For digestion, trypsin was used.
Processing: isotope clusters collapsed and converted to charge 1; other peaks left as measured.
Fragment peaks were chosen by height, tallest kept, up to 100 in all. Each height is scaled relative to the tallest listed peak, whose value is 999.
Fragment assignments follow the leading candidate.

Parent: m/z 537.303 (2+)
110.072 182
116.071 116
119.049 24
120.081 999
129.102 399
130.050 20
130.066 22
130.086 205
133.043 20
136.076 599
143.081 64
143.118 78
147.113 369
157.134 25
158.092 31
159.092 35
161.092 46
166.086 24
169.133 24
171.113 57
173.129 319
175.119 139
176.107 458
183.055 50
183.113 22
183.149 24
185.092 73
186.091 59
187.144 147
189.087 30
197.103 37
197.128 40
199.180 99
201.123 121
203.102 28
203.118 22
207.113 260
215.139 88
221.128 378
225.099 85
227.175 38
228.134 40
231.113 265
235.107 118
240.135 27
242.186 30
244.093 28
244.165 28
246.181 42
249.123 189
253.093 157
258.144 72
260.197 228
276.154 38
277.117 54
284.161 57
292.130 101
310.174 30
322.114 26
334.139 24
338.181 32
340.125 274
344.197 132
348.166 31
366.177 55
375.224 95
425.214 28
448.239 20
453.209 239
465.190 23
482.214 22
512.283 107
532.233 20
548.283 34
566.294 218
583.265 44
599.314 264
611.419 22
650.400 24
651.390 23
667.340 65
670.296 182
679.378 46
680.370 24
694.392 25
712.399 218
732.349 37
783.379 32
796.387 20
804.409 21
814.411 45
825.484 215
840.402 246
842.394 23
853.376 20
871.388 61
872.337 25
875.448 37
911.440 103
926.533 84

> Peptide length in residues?
Length: 9 residues.

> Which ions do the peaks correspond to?
147.113 = y1 +K | 260.197 = y2 +I | 375.224 = y3 +D | 512.283 = y4 +H | 599.314 = y5 +S | 712.399 = y6 +L | 825.484 = y7 +L | 926.533 = y8 +T | 249.123 = b2 +FT | 814.411 = b7 | 129.102 = y1-18 | 130.086 = y1-17 | 242.186 = y2-18 | 694.392 = y6-18 | 231.113 = b2-18 | 344.197 = b3-18 | 221.128 = a2 | 322.114 = int SHD-18 | 338.181 = int LSH | 340.125 = int SHD | 366.177 = int HDI | 453.209 = int LSHD | 110.072 = imm. H | 120.081 = imm. F

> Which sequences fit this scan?
FTLLSHDIK (prob. 99%)

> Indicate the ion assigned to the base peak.
m/z 120.081 is assigned as imm. F, that is, the immonium ion of phenylalanine.

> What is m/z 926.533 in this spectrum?
At m/z 926.533: y8, corresponding to the last 8 residues (TLLSHDIK), charge 1+.